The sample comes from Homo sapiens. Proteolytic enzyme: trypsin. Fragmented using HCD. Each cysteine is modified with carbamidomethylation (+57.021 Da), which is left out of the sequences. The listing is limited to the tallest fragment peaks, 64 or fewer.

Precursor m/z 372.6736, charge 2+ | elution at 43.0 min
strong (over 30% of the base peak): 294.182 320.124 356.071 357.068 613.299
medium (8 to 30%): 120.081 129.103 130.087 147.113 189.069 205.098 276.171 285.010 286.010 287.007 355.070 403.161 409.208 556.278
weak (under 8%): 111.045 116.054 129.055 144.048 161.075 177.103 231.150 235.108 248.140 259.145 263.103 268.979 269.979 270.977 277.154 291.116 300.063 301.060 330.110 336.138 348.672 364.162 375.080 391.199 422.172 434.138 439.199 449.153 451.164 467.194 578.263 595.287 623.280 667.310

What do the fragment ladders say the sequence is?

A precursor at m/z 372.6736 with charge 2+ means a neutral mass of 743.333 Da.

y ladder, starting at 19.018 for water plus a proton, read from the C-terminus:
y1 147.113: +128.095 = K
y2 294.182: +147.069 = F
y3 409.208: +115.026 = D
y4 556.278: +147.070 = F
y5 613.299: +57.021 = G
Step from the final y ion to the whole peptide (MH+): 131.04 = M

In the b series, reading runs from the N-terminus and begins at a proton (1.007):
b2 189.069: +188.062 = a gap that fits G + M, or S + T (order open)
b3 336.138: +147.069 = F
b4 451.164: +115.026 = D
What is left from the last b ion to MH+ less water: 275.17 = a gap that fits F + K (order open)

Matched peptide: MGFDFK. Calculated mass: 743.331 Da.

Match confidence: 99%
Peak identities: 147.113 -> y1, 294.182 -> y2, 409.208 -> y3, 556.278 -> y4, 613.299 -> y5, 189.069 -> b2, 336.138 -> b3, 451.164 -> b4, 129.103 -> y1-18, 130.087 -> y1-17, 276.171 -> y2-18, 277.154 -> y2-17, 391.199 -> y3-18, 595.287 -> y5-18, 161.075 -> a2, 364.162 -> precursor-17^2, 177.103 -> internal GF-28, 205.098 -> internal GF, 235.108 -> internal FD-28, 263.103 -> internal FD, 320.124 -> internal GFD, 467.194 -> internal GFDF, 120.081 -> imm F